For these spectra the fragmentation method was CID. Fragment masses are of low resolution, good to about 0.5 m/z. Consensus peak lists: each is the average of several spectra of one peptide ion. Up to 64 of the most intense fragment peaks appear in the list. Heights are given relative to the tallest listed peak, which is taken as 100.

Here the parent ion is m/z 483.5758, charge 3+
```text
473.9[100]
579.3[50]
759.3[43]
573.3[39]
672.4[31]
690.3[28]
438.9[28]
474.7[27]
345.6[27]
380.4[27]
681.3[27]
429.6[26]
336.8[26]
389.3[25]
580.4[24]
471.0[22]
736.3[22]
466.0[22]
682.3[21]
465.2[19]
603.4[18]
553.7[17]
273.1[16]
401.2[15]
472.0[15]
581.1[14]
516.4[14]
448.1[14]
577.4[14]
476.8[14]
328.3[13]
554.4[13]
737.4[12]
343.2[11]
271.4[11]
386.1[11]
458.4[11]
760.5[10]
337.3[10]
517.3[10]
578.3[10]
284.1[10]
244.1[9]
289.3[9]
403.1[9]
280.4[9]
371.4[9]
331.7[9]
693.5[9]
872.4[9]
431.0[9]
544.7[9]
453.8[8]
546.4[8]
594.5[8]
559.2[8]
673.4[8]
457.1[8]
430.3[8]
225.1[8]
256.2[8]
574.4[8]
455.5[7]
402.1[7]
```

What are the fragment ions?
244.1 → y2
343.2 → y3
458.4 → y4
573.3 → y5
672.4 → y6
759.3 → y7
872.4 → y8
681.3 → y12^2+
289.3 → b5^2+
690.3 → b6
345.6 → b6^2+
389.3 → b7^2+
438.9 → b8^2+
553.7 → b10^2+
603.4 → b11^2+
559.2 → b5-H2O
336.8 → y6^2+ or b6-H2O^2+
380.4 → y7^2+ or b7-H2O^2+
574.4 → y5 iso1
673.4 → y6 iso1

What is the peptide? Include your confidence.
SHHSQLSVDDVPK
Assignment confidence: 0.99
Could also be: none in contention

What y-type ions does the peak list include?
y2, y3, y4, y5, y6, y7, y8 and y12.

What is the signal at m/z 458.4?
The peak at m/z 458.4 is the ion y4, which here means the last 4 residues (DVPK), charge 1+.